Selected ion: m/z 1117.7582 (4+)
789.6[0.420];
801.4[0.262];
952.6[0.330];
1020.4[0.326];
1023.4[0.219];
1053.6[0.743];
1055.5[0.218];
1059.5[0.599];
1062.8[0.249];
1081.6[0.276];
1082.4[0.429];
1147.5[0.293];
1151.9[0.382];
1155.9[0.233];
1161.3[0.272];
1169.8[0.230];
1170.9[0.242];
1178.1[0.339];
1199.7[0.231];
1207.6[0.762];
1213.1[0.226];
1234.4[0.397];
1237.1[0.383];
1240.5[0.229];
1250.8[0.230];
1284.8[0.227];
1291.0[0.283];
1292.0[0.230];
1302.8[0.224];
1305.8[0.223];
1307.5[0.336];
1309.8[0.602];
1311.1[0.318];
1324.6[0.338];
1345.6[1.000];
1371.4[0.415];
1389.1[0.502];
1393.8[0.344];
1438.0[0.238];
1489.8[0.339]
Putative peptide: GLFDEEMNEILTDPSDDTKGFFDPNTEENLTYLQLMER picked at isotope +1 (unlikely, 15%); alternatively GLFDEEMNEILTDPSDDTKGFFDPNTEEN(deam)LTYLQLMER (unlikely, 15%); alternatively GLFDEEMNEILTDPSDDTKGFFDPN(deam)TEENLTYLQLMER (unlikely, 10%); alternatively GLFDEEMN(deam)EILTDPSDDTKGFFDPNTEENLTYLQLMER (unlikely, 10%)
Observed mass: 4467.004 Da (M+1 peak)
Ion assignments (best match):
789.6 → y6
952.6 → y7
1053.6 → y8
1178.1 → b21++ or y30+++
1302.8 → y33+++
1389.1 → y23++
1489.8 → b13-H2O

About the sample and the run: organism=Homo sapiens. Affinity purification-mass spectrometry was used to map the HMGB1 interactome in prostate (PC-3) and ovarian (SKOV-3) cancer cell lines, from whole cell lysates and from nuclear and cytoplasmic extracts, each with an isotype IgG control. A THOC5 immunoprecipitation from PC-3 cells tested the link between the THOC and septin complexes. Sample details: material: cancer cells. For digestion, trypsin was used. Instrument: LTQ Orbitrap Velos, CID. MS2 resolution: low (0.5 m/z tolerance).